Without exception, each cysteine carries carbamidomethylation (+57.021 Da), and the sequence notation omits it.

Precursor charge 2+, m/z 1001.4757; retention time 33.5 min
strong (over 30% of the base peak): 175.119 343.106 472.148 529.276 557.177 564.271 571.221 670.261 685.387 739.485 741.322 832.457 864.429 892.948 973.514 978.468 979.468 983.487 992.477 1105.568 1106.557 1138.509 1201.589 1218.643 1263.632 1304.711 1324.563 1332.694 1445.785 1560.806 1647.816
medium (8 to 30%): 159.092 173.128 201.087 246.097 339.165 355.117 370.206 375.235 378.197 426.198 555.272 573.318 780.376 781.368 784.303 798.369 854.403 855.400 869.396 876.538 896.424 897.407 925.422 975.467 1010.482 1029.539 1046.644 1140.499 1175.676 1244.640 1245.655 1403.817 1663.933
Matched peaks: y1 at 175.12 | b3 at 355.12 | y3 at 375.24 | b5 at 557.18 | b6 at 670.26 | b13-NH3++ at 741.32 | b7 at 784.30 | y7 at 864.43 | y15++ at 892.95 | y8-NH3 at 975.47 | y8 at 992.48 | b9 at 1010.48 | y9 at 1105.57 | y10 at 1218.64 | y11 at 1332.69 | y12 at 1445.79 | y13 at 1560.81 | y14 at 1647.82
Proposed peptides: {"GCHSDINLLQTCVESIR": "99%"}
Mods: only the fixed ones | Elemental formula: C81H136N26O29S2 | Calculated mass: 2000.9408 Da | Precursor mass error: -2.0 ppm | Explained intensity: 35% | Backbone bonds with an ion: 11 of 16 | Source protein: Kinesin-like protein KIF14 (KIF14, Q15058) | Position in protein: 1523-1539 | Measured neutral mass: 2000.937 Da | Order taken from the database: G1-C2, T11-E14, S15-I16

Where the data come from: Sample species: Homo sapiens. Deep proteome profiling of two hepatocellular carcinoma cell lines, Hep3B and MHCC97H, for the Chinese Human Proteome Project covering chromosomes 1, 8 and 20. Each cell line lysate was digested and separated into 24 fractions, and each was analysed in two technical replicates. Experimental condition: run type: fraction series; strain: Hep3B; material: cells; health: hepatocellular carcinoma; method: Q Exactive, data-dependent LC-MS/MS; fraction: fraction 7. Precursors were fragmented using HCD.